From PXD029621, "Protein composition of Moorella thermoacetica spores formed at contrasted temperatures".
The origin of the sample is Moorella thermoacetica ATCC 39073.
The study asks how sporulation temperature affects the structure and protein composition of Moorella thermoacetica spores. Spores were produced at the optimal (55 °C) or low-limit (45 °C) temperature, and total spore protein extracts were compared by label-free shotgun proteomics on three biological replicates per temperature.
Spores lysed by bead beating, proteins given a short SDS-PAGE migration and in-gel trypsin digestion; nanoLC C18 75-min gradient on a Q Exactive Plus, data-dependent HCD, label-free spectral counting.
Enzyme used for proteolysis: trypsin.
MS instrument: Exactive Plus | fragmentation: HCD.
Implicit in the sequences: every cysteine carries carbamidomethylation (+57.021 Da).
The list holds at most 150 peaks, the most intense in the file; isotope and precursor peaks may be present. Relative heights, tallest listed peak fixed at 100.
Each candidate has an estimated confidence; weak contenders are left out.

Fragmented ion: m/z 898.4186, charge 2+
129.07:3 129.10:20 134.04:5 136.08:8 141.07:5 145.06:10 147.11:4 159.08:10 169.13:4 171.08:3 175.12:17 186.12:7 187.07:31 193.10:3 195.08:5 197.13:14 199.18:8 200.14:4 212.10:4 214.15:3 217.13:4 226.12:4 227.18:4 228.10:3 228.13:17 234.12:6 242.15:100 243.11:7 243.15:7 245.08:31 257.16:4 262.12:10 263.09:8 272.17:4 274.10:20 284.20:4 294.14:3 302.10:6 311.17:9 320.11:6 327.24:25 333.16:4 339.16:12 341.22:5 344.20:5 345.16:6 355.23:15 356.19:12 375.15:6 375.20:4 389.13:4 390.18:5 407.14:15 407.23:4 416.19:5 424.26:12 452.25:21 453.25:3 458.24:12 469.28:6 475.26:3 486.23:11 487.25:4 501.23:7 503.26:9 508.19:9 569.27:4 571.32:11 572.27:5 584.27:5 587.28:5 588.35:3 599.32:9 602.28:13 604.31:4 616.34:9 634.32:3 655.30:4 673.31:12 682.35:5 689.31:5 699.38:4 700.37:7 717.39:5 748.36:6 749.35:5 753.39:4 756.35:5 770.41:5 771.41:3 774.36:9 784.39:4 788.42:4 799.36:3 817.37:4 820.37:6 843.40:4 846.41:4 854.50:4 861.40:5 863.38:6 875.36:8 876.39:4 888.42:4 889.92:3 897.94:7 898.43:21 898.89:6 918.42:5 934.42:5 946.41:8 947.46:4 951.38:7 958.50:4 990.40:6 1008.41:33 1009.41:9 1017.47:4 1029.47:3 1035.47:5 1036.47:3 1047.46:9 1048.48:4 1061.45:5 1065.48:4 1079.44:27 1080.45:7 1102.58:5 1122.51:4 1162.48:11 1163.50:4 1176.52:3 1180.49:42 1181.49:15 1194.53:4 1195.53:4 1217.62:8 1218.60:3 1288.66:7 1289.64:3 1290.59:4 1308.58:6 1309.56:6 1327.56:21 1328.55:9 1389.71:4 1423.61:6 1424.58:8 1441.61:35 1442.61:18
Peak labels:
134.04,y(1) +D
263.09,y(2) +E
320.11,y(3) +G
407.14,y(4) +S
508.19,y(5) +T
951.38,y(9)
1008.41,y(10) +G
1079.44,y(11) +A
1180.49,y(12) +T
1327.56,y(13) +F
1441.61,y(14) +N
129.07,b(2) +AG
242.15,b(3) +L
355.23,b(4) +I
616.34,b(6) +NF
717.39,b(7) +T
788.42,b(8) +A
1102.58,b(11) +GKE
1217.62,b(12) +D
1288.66,b(13) +A
1389.71,b(14) +T
245.08,y(2)-H2O
302.10,y(3)-H2O
389.13,y(4)-H2O
990.40,y(10)-H2O
1061.45,y(11)-H2O
1162.48,y(12)-H2O
1309.56,y(13)-H2O
1423.61,y(14)-H2O
1424.58,y(14)-NH3
452.25,b(5)-NH3
599.32,b(6)-NH3
699.38,b(7)-H2O
700.37,b(7)-NH3
770.41,b(8)-H2O
214.15,a(3)
327.24,a(4)
588.35,a(6)
145.06,internal SG
159.08,internal DA-CO
186.12,internal GK
187.07,internal DA
199.18,internal LI-CO
200.14,internal IN-CO
227.18,internal LI
228.13,internal IN
234.12,internal NF-CO
257.16,internal AGK
262.12,internal NF
274.10,internal SGE
284.20,internal GLI
341.22,internal LIN
375.15,internal DATS
375.20,internal INF
243.15,b(3) isotope
453.25,b(5)-NH3 isotope
771.41,b(8)-H2O isotope
1009.41,y(10) isotope
1080.45,y(11) isotope
1181.49,y(12) isotope
1442.61,y(14) isotope
Ranked matches:
* AGLINFTAGKEDATSGED | very strong
Formula: C75H118N20O31
Mass error: -2.5 ppm
Explained intensity: 58%
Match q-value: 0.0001
Taxon: Moorella thermoacetica
Observed mass: 1794.823 Da
Order not shown by the fragments: A1-G2, K10-E11